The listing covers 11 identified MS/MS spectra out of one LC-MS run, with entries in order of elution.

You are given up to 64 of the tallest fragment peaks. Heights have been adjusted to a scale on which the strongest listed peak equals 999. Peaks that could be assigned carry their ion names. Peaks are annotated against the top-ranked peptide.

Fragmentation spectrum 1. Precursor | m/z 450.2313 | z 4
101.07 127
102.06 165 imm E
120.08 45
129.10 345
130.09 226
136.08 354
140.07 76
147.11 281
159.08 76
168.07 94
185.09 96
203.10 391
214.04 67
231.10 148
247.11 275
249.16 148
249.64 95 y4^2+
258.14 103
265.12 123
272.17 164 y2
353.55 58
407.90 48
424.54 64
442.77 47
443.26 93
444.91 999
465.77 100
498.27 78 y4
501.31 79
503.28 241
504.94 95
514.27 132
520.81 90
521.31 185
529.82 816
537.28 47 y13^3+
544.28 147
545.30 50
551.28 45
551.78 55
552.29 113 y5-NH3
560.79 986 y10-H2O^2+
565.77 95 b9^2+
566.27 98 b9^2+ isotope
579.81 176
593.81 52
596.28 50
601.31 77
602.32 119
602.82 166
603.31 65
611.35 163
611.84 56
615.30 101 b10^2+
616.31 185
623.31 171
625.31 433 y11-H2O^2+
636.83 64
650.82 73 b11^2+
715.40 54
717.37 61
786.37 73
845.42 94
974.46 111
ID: TSWRENREAVAPEPR
Confidence in the match: probable, 90%
Chemical formula: C76H120N26O25 | Error: +2.4 ppm | Explained intensity: 23% | Protein: Islet cell autoantigen 1 (Ica1, P97411) | Residues: 284-298 | Organism: Mus musculus

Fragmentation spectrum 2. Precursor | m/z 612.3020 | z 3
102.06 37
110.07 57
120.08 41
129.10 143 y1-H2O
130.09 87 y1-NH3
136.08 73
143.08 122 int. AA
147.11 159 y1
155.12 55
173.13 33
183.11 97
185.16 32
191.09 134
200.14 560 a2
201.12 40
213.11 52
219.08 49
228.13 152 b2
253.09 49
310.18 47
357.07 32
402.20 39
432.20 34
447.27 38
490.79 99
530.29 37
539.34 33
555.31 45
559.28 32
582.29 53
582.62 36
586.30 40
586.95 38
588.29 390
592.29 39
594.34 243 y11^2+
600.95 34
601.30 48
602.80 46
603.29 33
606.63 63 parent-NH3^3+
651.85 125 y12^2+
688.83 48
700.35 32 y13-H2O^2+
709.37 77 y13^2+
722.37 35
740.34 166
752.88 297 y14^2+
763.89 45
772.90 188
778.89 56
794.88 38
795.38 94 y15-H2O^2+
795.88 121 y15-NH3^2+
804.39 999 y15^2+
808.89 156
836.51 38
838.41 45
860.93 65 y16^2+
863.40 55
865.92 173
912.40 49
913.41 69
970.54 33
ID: NLCSDDTPMVRRAAASK
Confidence in the match: probable, 90%
Chemical formula: C73H127N25O26S2 | Error: +0.9 ppm | Explained intensity: 52% | Protein: Serine/threonine-protein phosphatase 2A 65 kDa regulatory subunit A alpha isoform (Ppp2r1a, Q76MZ3) | Residues: 172-188 | Organism: Mus musculus

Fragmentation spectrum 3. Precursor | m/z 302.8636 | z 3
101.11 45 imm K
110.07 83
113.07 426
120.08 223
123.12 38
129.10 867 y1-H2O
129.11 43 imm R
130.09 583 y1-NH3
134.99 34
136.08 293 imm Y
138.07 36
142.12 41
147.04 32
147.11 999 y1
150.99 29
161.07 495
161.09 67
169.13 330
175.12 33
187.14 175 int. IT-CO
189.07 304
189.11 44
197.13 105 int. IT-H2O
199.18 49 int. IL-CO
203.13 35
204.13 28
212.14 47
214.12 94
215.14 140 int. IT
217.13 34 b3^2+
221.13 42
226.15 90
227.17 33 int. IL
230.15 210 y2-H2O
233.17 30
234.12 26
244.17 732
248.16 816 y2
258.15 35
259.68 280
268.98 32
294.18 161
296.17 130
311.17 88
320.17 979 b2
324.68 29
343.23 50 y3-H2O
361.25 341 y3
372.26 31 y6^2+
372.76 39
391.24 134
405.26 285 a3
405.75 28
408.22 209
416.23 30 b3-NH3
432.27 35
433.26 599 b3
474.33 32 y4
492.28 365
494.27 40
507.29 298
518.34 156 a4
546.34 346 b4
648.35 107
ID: YRILITK
Confidence in the match: secure, 99%
Chemical formula: C43H75N11O10 | Error: -1.0 ppm | Explained intensity: 58%

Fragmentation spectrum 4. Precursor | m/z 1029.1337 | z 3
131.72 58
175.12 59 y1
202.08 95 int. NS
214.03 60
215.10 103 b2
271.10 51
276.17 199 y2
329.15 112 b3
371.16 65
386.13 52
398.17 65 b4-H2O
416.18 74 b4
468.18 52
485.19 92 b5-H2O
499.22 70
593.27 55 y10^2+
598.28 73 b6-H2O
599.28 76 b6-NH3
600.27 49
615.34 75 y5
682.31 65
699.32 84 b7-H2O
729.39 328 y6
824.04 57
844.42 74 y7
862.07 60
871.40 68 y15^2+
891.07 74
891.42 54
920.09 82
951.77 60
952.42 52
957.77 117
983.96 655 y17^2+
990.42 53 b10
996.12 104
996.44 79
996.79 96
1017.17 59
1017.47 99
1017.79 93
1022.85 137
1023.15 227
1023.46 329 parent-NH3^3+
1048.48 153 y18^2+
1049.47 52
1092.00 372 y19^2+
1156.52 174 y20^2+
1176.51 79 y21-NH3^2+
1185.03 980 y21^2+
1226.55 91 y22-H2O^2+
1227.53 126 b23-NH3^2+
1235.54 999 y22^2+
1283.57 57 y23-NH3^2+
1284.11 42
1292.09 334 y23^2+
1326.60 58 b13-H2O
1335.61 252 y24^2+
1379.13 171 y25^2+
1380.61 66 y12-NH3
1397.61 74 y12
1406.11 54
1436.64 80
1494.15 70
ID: VDNSSLTGESEPQTRSPDCTHDNPLETR
Confidence in the match: secure, 99%
Chemical formula: C123H197N39O52S | Error: +3.3 ppm | Explained intensity: 75% | Protein: Sodium/potassium-transporting ATPase subunit alpha-3 (Atp1a3, Q6PIC6) | Residues: 203-230 | Organism: Mus musculus

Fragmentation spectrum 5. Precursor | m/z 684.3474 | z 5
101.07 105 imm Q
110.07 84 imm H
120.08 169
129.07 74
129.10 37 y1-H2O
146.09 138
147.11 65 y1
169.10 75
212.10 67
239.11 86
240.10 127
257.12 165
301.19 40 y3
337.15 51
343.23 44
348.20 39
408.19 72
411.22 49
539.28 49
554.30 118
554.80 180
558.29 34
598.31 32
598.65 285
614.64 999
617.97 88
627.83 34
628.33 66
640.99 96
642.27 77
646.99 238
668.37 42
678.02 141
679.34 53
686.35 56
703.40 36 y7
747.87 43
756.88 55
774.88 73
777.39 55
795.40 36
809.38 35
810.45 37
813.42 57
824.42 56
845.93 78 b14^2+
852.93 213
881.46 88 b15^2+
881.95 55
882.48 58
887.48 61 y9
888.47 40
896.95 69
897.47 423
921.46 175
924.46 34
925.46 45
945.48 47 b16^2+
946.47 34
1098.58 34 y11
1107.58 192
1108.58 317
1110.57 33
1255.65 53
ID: ELEDLVRREHANIDAQSGSQAPNPSTTISPGK
Confidence in the match: probable, 90%
Chemical formula: C142H233N45O53 | Error: +2.5 ppm | Explained intensity: 10% | Protein: NAD-dependent protein deacetylase sirtuin-2 (Sirt2, Q8VDQ8) | Residues: 340-371 | Organism: Mus musculus
Probably mixed in: QQPALEQFPEAAAHSTPVK/3 at m/z 683.69, with b2 (257.12); y3 (343.23); y6 (668.37); b7 (795.40); y8 (810.45); y11 (1107.58)

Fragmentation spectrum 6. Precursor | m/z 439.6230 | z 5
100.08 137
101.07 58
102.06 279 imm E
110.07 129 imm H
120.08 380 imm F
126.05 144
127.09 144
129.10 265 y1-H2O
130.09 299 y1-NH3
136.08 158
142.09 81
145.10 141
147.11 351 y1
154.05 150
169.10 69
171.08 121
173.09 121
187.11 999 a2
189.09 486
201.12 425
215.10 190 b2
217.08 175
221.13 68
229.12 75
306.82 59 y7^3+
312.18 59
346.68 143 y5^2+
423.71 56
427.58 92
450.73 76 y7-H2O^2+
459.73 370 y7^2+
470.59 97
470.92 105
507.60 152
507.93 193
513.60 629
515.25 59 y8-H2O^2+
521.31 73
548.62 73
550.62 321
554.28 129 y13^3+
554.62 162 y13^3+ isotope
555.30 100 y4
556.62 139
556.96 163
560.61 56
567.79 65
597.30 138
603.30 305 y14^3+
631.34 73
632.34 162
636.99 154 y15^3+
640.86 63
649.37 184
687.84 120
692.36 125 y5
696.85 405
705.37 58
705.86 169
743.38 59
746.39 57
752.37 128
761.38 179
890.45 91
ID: DVATFLRWASEPEHDHRK
Confidence in the match: probable, 90%
Chemical formula: C97H144N30O29 | Error: +3.2 ppm | Explained intensity: 41% | Protein: Cytochrome c1, heme protein, mitochondrial (Cyc1, Q9D0M3) | Residues: 269-286 | Organism: Mus musculus

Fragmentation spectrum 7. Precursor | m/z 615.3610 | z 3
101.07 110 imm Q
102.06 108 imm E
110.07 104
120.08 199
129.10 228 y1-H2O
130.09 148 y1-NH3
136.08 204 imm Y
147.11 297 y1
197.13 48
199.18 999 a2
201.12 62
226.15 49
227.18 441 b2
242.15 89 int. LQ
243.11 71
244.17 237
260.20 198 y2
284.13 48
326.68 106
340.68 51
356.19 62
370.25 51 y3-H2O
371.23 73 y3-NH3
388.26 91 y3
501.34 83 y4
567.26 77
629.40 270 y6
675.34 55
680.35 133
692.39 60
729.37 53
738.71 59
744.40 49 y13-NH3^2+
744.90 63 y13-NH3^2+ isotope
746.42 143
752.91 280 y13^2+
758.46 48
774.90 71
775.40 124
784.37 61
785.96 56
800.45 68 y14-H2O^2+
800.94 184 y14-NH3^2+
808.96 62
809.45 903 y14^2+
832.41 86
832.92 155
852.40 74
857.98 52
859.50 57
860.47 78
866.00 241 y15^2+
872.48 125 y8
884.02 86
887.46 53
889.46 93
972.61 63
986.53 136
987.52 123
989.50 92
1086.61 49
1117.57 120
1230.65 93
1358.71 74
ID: LLLYRVVDNEGALQLK
Confidence in the match: secure, 99%
Chemical formula: C84H142N22O24 | Error: +2.4 ppm | Explained intensity: 60% | Protein: WD repeat-containing protein 13 (Wdr13, Q91V09) | Residues: 381-396 | Organism: Mus musculus

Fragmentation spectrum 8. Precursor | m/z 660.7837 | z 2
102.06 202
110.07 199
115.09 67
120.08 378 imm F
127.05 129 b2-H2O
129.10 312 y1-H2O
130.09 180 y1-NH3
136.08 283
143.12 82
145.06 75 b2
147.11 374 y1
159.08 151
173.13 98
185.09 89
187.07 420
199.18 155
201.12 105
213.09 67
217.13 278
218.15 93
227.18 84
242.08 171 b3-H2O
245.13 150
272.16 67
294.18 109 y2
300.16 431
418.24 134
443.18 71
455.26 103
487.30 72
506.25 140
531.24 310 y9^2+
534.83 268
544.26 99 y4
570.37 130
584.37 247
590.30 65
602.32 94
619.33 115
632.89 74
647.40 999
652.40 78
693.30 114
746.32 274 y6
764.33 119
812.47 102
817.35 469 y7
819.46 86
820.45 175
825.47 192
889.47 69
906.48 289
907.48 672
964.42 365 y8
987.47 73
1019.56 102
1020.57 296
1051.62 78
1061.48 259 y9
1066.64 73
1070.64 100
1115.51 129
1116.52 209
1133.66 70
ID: GSDPFASDCFFK
Confidence in the match: secure, 99%
Chemical formula: C60H81N13O19S | Error: +2.7 ppm | Explained intensity: 29% | Protein: Epidermal growth factor receptor substrate 15 (Eps15, P42567) | Residues: 649-660 | Organism: Mus musculus
Probably mixed in: GELLSSLLTEEK/2 at m/z 659.86, with b2 (187.07); b3 (300.16); y4 (506.25); y5 (619.33); y8 (906.48); y9 (1019.56)

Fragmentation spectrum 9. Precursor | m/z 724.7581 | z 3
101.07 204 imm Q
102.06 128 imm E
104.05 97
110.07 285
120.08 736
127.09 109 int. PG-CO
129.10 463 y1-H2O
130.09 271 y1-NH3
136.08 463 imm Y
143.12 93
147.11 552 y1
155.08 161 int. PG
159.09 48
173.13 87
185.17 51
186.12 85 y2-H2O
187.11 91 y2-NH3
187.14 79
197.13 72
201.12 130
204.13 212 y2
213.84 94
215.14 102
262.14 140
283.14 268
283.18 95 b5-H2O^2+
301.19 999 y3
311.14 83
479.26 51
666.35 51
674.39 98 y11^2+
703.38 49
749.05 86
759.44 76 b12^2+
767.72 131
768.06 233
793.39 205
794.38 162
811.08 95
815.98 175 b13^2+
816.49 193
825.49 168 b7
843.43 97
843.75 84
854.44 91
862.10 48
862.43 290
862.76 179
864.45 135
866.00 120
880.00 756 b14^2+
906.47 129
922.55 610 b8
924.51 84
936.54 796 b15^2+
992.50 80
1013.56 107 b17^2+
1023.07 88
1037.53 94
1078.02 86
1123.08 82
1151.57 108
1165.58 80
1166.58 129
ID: AERILLEPYRYLLQLPGK
Confidence in the match: probable, 90%
Chemical formula: C102H166N26O26 | Error: +2.7 ppm | Explained intensity: 54% | Protein: Geranylgeranyl pyrophosphate synthase (Ggps1, Q9WTN0) | Residues: 8-25 | Organism: Mus musculus

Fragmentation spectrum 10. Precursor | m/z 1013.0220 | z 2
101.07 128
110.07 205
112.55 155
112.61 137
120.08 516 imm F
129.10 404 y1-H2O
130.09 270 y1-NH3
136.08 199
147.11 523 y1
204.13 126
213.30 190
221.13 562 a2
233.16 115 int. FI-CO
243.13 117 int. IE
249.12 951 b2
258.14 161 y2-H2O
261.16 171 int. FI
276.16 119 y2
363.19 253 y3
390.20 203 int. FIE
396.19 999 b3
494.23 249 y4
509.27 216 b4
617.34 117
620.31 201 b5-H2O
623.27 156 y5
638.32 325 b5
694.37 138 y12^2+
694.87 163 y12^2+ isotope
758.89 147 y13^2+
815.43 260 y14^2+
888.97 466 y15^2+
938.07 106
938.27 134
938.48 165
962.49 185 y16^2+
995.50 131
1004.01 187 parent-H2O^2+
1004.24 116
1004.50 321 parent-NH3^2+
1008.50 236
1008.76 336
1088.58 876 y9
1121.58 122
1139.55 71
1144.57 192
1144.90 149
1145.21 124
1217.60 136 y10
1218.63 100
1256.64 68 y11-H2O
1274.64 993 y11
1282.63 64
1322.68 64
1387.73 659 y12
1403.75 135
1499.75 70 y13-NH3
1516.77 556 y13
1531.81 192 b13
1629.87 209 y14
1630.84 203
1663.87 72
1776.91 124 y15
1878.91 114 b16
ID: TFFIEIGEPRLVEMSEK
Confidence in the match: secure, 99%
Chemical formula: C92H145N21O28S | Error: +0.3 ppm | Explained intensity: 77%

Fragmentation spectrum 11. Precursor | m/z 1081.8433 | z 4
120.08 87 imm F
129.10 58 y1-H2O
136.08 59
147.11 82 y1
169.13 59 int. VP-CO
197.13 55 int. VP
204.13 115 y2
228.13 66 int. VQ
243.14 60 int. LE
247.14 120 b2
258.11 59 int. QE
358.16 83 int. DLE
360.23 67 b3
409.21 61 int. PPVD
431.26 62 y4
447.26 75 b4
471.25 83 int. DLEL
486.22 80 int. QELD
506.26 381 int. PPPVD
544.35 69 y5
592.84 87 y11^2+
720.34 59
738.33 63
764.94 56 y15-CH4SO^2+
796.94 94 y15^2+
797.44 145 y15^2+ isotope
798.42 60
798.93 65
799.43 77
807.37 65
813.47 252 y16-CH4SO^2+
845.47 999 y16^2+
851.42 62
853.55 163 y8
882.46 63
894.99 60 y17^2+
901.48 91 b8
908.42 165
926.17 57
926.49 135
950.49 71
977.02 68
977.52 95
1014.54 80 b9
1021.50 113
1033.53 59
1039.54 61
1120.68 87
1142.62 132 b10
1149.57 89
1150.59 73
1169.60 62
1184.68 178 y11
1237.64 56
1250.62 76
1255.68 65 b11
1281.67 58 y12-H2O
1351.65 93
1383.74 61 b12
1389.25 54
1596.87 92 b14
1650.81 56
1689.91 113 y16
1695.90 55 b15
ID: VFLSPDLELQLQNVVQELDLEIVPPPVDPSM[Oxidation]PVILNIGK
Confidence in the match: secure, 99%
Chemical formula: C198H323N45O60S | Error: +2.6 ppm | Explained intensity: 69% | Protein: ATP-dependent RNA helicase A (Dhx9, O70133) | Residues: 278-316 | Organism: Mus musculus

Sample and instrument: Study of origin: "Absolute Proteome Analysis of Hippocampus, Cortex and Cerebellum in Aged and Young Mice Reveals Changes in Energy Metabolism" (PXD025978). Source species: Mus musculus. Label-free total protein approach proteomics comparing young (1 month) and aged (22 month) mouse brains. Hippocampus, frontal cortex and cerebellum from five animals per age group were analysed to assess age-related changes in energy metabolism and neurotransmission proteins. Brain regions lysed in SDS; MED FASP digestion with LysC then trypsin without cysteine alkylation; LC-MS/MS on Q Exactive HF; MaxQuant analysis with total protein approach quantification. The sample: strain: C57BL/10J; extract: SDS lysate, MED FASP LysC and trypsin digest. Enzymatic digestion was performed using trypsin. Setup: Q Exactive HF, HCD.